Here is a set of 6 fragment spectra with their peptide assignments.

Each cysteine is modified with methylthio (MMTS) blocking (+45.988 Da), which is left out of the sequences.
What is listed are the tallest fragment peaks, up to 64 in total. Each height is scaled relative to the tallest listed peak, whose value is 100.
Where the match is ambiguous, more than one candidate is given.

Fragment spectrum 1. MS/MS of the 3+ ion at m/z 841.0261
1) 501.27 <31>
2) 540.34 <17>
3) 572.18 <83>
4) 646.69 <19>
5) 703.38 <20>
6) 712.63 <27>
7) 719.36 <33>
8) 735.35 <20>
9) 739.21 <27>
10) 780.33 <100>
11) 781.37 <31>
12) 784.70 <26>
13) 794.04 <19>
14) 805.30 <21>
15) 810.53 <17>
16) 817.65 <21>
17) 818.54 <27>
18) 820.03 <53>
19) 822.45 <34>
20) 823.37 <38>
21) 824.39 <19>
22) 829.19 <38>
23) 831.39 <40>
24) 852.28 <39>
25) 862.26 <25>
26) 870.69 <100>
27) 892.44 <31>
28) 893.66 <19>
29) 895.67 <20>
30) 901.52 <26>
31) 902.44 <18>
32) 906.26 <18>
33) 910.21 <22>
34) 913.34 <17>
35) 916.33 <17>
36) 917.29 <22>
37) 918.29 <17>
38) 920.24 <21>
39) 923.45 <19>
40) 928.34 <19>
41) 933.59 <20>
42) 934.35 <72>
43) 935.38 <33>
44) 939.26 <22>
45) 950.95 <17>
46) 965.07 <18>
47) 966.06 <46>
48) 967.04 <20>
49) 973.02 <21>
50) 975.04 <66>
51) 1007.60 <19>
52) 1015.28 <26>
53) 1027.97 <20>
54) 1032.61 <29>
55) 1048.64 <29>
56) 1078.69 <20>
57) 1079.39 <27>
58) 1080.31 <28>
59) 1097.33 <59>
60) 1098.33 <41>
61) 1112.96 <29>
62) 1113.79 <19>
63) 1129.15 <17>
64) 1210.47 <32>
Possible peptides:
- AKDGTVPEECYALYNTFFECK selected as M+1 (prob. 99%)
Ion assignments: y4 572.18; b13 2+ 712.63; y5 719.36; b8-H2O 780.33; b8-H2O isotope 781.37; b14 2+ 794.04; y6 820.03; y13 2+ 862.26; b16 2+ 901.52; y7-H2O 916.33; y7-NH3 or y14-H2O 2+ 917.29; y7 934.35; y7 isotope 935.38; y15 2+ or b17 2+ 975.04; b18 2+ 1048.64; y8-H2O 1079.39; y8 1097.33; y8 isotope 1098.33; b19 2+ 1112.96; y9 1210.47

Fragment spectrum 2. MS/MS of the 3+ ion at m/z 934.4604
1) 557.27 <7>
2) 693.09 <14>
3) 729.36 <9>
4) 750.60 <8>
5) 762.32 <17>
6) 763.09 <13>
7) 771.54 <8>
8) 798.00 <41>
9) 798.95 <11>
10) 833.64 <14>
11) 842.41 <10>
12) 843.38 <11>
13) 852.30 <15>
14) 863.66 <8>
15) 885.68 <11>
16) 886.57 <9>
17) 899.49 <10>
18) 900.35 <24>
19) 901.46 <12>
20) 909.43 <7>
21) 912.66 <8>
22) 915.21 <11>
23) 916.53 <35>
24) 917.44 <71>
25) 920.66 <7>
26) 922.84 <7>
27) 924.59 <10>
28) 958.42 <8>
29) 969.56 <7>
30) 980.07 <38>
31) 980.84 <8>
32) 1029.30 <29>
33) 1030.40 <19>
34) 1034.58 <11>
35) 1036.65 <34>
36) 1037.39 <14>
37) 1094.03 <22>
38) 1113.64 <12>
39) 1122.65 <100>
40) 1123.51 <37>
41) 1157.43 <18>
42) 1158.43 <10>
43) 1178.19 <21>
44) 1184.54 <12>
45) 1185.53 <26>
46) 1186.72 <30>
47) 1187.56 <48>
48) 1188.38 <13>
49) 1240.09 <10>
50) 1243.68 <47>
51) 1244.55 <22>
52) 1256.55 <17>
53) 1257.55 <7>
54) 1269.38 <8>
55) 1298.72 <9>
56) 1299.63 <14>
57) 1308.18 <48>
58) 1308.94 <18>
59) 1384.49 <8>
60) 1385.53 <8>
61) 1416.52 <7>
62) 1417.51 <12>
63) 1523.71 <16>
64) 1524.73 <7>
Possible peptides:
- GKELEGDITSGTIDNLKEGTQYEFR selected as M+1 (prob. 99%)
Ion assignments: b5 557.27; b7 729.36; y12 2+ 750.60; y13-H2O 2+ 798.00; b8 842.41; y6 843.38; y7 900.35; y7 isotope 901.46; y17 2+ 980.07; y8 1029.30; y18 2+ 1036.65; y19 2+ or b21 2+ 1094.03; y20-H2O 2+ 1113.64; y20 2+ 1122.65; y9 1157.43; y9 isotope 1158.43; y21-H2O 2+ 1178.19; y21 2+ 1187.56; b23 2+ 1240.09; y22 2+ 1243.68; y23 2+ 1308.18; y11 1384.49; y11 isotope 1385.53; b14 1416.52

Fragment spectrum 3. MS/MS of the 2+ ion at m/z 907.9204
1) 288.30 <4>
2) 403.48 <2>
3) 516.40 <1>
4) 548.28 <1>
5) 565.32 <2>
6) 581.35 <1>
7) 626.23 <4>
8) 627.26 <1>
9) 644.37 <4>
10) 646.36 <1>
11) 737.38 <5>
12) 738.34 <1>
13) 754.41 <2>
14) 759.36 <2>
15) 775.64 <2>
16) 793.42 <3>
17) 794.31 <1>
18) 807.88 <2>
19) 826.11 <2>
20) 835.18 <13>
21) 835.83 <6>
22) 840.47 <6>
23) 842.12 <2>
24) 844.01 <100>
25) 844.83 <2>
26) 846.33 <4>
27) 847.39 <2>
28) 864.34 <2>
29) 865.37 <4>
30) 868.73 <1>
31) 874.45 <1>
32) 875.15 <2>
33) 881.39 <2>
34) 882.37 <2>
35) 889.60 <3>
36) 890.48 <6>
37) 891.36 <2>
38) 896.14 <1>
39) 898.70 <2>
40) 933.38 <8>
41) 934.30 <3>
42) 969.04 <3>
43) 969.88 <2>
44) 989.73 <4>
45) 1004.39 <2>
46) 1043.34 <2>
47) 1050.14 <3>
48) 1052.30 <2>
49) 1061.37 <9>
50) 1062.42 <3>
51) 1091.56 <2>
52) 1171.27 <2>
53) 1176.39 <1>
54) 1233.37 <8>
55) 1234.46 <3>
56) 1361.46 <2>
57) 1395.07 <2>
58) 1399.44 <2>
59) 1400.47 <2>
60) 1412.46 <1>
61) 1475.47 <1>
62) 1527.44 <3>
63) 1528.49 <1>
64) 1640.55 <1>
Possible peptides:
- GAPNNQGN[+0.9840]GASSDQIDLR (prob. 98%)
Ion assignments: y2 288.30; y5-H2O 626.23; y5 644.37; b8 754.41; y6 759.36; y16-H2O 2+ or y16-NH3 2+ 835.18; y16 2+ 844.01; y7 846.33; y7 isotope 847.39; b10-NH3 865.37; b10 882.37; p-H2O 2+ 898.70; y8 933.38; y8 isotope 934.30; y9 1004.39; y10 1061.37; y10 isotope 1062.42; b13 1171.27; y12 1233.37; y12 isotope 1234.46; b16 1527.44; b16 isotope 1528.49

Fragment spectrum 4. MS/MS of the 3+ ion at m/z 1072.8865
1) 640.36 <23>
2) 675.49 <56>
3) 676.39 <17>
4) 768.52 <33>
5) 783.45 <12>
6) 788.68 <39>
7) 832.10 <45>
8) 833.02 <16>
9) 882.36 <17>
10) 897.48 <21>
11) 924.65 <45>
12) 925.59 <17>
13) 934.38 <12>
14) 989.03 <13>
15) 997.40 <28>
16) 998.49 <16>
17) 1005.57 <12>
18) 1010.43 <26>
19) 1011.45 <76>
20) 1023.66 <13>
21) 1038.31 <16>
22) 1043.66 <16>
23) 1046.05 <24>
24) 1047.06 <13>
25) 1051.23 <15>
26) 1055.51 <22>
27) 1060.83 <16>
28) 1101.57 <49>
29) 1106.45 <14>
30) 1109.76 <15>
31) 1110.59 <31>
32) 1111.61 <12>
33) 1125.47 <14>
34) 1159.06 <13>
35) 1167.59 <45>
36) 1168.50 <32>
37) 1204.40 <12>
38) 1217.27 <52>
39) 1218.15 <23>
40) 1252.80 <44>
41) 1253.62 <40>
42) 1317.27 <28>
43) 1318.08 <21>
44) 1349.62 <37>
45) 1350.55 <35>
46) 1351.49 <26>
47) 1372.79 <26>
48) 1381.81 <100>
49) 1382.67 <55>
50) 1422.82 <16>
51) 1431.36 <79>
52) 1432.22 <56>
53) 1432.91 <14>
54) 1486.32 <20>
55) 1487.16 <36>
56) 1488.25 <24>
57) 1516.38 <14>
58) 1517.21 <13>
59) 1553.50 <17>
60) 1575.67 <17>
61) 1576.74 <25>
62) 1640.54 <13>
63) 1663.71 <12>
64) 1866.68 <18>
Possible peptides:
- SPGLVEEAVDQNEGKSPEPEILEKPLGEPK selected as M+1 (prob. 99%)
Ion assignments: y6 640.36; y12 2+ 675.49; y7 768.52; b8 783.45; y14 2+ 788.68; y15 2+ 832.10; b9 882.36; y8 897.48; y17 2+ 924.65; b18 2+ 934.38; y18 2+ 989.03; b10 997.40; b10 isotope 998.49; y9 1010.43; y28 3+ 1011.45; y29 3+ 1043.66; y19 2+ 1046.05; b11 1125.47; y21 2+ 1167.59; y22 2+ 1217.27; y23 2+ or y11 1252.80; y24 2+ 1317.27; y12 1349.62; y12 isotope 1350.55; y25-H2O 2+ 1372.79; y25 2+ 1381.81; y26 2+ 1431.36; b28 2+ 1487.16; y28 2+ 1516.38; b15 1553.50; y14 1575.67; b16 1640.54; b18 1866.68

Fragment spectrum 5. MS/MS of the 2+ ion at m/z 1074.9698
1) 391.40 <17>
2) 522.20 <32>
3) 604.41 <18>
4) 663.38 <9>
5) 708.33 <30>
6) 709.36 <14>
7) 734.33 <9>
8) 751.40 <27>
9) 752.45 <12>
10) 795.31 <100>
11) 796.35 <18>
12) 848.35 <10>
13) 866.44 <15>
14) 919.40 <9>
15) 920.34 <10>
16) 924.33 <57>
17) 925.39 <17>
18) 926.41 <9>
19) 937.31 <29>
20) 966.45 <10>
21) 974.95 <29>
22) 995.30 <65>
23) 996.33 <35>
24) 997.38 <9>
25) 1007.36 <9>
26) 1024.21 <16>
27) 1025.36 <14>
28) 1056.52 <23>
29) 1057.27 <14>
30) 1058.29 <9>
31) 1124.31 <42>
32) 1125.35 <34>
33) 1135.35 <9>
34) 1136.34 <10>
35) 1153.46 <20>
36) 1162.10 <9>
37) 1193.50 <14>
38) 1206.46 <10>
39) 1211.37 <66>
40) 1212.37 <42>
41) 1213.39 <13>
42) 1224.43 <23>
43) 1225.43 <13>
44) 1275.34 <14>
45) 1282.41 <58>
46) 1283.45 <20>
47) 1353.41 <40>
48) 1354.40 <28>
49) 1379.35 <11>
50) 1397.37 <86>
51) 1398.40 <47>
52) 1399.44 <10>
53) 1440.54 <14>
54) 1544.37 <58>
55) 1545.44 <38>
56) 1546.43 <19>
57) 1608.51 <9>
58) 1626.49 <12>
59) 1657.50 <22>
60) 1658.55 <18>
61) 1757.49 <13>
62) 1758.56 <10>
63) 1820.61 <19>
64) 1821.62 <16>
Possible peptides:
- AQQYLFDASEAESWMSER selected as M+1 (prob. 99%)
Ion assignments: y4 522.20; b5 604.41; y5 708.33; y5 isotope 709.36; b6-NH3 734.33; b6 751.40; b6 isotope 752.45; y6 795.31; y6 isotope 796.35; b7-H2O 848.35; b7 866.44; b8-H2O 919.40; b8-NH3 920.34; y7 924.33; y7 isotope 925.39; b8 937.31; y16 2+ 974.95; y8 995.30; y8 isotope 996.33; b9-NH3 1007.36; b9 1024.21; y9 1124.31; y9 isotope 1125.35; b10-H2O 1135.35; b10-NH3 1136.34; b10 1153.46; b11-H2O 1206.46; y10 1211.37; y10 isotope 1212.37; b11 1224.43; b11 isotope 1225.43; y11 1282.41; y11 isotope 1283.45; b12 1353.41; b12 isotope 1354.40; y12-H2O 1379.35; y12 1397.37; y12 isotope 1398.40; b13 1440.54; y13 1544.37; y13 isotope 1545.44; b14-H2O 1608.51; b14 1626.49; y14 1657.50; y14 isotope 1658.55; b15 1757.49; b15 isotope 1758.56; y15 1820.61; y15 isotope 1821.62

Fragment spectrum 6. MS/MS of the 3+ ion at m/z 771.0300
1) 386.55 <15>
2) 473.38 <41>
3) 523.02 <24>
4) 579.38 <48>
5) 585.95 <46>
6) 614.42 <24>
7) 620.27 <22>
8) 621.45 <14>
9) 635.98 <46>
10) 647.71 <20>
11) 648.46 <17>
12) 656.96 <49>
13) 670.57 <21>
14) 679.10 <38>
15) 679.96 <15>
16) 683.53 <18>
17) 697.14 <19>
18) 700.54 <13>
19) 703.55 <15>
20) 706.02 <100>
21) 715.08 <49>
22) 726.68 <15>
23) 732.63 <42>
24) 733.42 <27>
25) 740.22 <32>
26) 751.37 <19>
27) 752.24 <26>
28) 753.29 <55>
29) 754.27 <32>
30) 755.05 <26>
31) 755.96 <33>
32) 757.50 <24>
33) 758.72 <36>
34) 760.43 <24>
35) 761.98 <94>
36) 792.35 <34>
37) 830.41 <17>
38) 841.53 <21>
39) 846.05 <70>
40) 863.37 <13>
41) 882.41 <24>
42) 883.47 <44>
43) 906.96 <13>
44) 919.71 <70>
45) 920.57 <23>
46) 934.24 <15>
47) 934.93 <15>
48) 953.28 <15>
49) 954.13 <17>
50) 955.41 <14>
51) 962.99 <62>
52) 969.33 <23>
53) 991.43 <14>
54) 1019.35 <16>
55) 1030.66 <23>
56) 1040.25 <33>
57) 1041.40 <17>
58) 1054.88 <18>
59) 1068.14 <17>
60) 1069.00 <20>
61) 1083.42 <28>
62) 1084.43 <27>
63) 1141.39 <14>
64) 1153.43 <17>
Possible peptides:
- HLHTSDHSEIISALCFSPNR selected as M+1 (prob. 98%)
Ion assignments: y4 473.38; b9 2+ 523.02; b10 2+ 579.38; y5 620.27; b11 2+ 635.98; b12-H2O 2+ 670.57; b12 2+ 679.10; b13-H2O 2+ 706.02; b13 2+ 715.08; y6-H2O 751.37; y6-NH3 752.24; b15 2+ 846.05; y7 882.41; b16 2+ 919.71; b17 2+ 962.99; y18 2+ 1030.66; y9 1040.25; y9 isotope 1041.40; y10 1153.43

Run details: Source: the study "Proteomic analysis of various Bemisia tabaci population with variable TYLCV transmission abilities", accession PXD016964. Material from Bemisia tabaci was analysed. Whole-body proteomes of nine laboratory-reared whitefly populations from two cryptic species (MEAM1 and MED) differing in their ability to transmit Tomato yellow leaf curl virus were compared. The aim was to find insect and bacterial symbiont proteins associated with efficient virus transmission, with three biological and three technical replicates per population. Sample details: material: whole adult insects; medium: cotton seedlings. The protease here was trypsin. For these measurements the instrument was LTQ Orbitrap Velos. MS2 resolution: low (0.5 m/z tolerance).